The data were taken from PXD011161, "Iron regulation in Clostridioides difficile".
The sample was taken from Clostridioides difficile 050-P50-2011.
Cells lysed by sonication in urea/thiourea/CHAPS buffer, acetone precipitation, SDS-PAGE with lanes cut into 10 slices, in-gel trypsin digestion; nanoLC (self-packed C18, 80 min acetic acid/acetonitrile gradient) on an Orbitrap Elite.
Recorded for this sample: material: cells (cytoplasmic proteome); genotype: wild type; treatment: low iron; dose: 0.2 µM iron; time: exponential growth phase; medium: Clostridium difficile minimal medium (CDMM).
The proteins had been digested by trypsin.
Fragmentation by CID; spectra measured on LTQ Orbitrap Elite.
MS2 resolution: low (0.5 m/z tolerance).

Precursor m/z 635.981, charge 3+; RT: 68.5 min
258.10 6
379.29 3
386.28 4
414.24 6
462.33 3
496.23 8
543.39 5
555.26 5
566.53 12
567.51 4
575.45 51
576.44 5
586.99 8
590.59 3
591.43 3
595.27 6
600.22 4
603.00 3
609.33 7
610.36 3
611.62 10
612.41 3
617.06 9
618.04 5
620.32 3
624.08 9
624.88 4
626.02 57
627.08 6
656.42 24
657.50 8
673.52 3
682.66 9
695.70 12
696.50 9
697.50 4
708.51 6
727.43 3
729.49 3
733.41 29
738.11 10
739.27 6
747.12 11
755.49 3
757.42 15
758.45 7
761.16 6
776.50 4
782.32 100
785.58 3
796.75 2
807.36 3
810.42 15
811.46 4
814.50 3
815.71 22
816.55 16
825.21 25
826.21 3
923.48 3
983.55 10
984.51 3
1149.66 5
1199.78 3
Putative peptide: AWGVEITPELNSIM(ox)DSK [confident, 99%]
Theoretical neutral mass: 1904.9190 Da; Explained intensity: 50%; Cleavages seen: 9 of 16; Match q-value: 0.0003; Precursor neutral mass: 1904.921 Da
Identified fragments: {"b2+": 258.10, "a4+": 386.28, "b4+": 414.24, "y8++": 462.33, "y4+": 496.23, "b5+": 543.39, "y10-H2O++": 566.53, "y10++": 575.45, "y5+": 609.33, "y5+ iso1": 610.36, "y11-H2O++": 617.06, "y11++": 626.02, "b6+": 656.42, "b6+ iso1": 657.50, "y12++": 682.66, "a7+": 729.49, "y13-H2O++": 738.11, "y13++": 747.12, "b7+": 757.42, "b7+ iso1": 758.45, "y7+": 810.42, "y7+ iso1": 811.46, "y15++": 825.21, "y8+": 923.48, "b9+": 983.55, "b9+ iso1": 984.51, "y10+": 1149.66}